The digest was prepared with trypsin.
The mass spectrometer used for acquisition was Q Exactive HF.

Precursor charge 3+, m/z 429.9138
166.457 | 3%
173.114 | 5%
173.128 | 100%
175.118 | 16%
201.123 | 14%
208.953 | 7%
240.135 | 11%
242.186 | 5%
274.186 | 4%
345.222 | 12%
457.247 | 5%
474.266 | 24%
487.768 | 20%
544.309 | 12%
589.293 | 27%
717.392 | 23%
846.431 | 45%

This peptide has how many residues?
11 residues.

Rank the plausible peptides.
SILKEKDEAVR
Confidence: almost certain, 99%

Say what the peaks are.
173.114: y3²⁺
173.128: a2
175.118: y1
201.123: b2
242.186: internal-LK
274.186: y2
345.222: y3
457.247: y4-NH3
474.266: y4
487.768: y8²⁺
544.309: y9²⁺
589.293: y5
717.392: y6
846.431: y7

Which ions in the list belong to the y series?
y1, y2, y3, y4, y5, y6, y7, y8 and y9.

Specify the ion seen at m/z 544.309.
For m/z 544.309, the assignment is y9²⁺: the last 9 residues (LKEKDEAVR), charge 2+.